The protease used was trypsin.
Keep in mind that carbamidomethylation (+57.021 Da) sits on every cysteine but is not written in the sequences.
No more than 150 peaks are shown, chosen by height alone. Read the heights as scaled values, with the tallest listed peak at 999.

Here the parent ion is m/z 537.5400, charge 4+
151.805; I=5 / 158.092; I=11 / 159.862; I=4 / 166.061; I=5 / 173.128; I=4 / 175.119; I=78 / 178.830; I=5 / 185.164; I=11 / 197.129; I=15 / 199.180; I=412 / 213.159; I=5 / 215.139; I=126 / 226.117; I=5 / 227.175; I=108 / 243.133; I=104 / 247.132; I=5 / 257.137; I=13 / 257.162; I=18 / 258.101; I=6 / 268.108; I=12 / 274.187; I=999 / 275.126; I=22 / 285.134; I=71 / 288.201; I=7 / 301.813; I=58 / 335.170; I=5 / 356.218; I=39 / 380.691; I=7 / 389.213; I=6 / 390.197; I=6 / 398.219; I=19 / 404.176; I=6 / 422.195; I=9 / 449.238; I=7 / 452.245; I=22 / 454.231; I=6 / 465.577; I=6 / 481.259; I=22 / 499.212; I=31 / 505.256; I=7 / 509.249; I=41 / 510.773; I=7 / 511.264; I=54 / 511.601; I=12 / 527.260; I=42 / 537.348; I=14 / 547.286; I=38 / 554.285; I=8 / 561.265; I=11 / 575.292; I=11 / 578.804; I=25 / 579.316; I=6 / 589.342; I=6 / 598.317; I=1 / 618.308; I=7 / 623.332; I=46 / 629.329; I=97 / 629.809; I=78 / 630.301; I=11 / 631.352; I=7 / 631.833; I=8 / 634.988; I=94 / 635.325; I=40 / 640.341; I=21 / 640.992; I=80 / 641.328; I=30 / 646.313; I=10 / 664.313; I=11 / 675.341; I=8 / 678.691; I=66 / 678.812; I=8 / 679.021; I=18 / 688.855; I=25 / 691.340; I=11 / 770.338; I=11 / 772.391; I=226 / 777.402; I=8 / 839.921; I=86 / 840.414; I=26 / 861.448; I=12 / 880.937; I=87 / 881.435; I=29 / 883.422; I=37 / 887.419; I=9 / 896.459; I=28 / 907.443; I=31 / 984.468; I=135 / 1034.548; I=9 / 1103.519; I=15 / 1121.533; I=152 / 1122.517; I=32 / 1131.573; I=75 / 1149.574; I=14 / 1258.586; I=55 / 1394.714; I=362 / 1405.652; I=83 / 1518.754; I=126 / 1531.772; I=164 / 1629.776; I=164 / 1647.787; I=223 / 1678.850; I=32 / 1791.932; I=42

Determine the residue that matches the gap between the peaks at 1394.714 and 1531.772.
Taking the difference yields 137.058, in agreement with histidine (H), residue mass 137.059.

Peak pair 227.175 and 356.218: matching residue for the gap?
Peak-to-peak difference 129.043; matches glutamate (E), residue mass 129.043.

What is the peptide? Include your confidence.
  LLEIFHHTLRDPQSADVR (confidence 99%)

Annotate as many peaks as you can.
mz,ion
158.092,y1-NH3+
175.119,y1+
197.129,TL-H2O internal
199.180,a2+
215.139,TL internal
226.117,PQ internal
227.175,b2+
243.133,LE internal
247.132,HH-CO internal
257.162,y2-NH3+
274.187,y2+
275.126,HH internal
285.134,FH internal
356.218,b3+
389.213,y3+
398.219,IFH internal
422.195,FHH internal
465.577,y12+++
499.212,PQSAD internal
511.264,y13+++
511.601,y13+++ M+1
527.260,EIFH internal
547.286,y5+
578.804,y10++
629.329,y11++
640.992,y16+++
641.328,y16+++ M+1
675.341,y6+
678.691,y17+++
679.021,y17+++ M+1
688.855,y12-H2O++
772.391,y7+
839.921,y14++
887.419,y8+
896.459,y15++
1394.714,y12+
1531.772,y13+
1678.850,y14+
1791.932,y15+

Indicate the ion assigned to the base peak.
The peak at m/z 274.187 comes from y2+, that is, the last 2 residues (VR), charge 1+.

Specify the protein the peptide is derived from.
Importin N-terminal domain-containing protein (SMACR_03371, A0A8S8ZXC8), residues 161 to 178.